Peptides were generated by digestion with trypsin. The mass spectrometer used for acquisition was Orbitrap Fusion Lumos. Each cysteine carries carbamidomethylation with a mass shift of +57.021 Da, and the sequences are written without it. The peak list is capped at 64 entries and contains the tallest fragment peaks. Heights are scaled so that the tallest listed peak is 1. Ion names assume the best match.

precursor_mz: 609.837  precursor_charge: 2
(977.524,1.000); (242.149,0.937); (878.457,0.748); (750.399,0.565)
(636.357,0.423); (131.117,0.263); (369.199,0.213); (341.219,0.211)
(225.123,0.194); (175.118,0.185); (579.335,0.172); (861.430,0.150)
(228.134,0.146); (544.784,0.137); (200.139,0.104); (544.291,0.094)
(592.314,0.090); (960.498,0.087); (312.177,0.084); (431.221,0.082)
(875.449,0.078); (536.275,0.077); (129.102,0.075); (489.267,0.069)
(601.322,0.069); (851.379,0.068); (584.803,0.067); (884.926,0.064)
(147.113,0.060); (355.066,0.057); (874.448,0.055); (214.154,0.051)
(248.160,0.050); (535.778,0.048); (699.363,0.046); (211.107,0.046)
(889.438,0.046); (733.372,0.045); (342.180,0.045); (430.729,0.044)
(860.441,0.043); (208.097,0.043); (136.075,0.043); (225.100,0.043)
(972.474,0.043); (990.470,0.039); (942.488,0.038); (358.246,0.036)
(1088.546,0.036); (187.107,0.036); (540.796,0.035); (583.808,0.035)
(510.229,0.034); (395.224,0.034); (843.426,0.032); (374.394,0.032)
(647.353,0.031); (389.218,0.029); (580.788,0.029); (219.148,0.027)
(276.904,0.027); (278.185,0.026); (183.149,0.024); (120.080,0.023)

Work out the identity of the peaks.
175.12 (y1 +R) | 312.18 (y2 +H) | 369.20 (y3 +G) | 579.34 (y5 +PI) | 636.36 (y6 +G) | 750.40 (y7 +N) | 878.46 (y8 +Q) | 977.52 (y9 +V) | 489.27 (y9^2+) | 242.15 (b2 +LQ) | 341.22 (b3 +V) | 733.37 (y7-NH3) | 861.43 (y8-NH3) | 431.22 (y8-NH3^2+) | 960.50 (y9-NH3) | 544.78 (y10-NH3^2+) | 225.12 (b2-NH3) | 214.15 (a2) | 601.32 (precursor-NH3^2+) | 200.14 (int(QV-CO)) | 228.13 (int(QV))

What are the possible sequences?
LQVQNGPIGHR
Posterior probability: 99%

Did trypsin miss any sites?
Zero.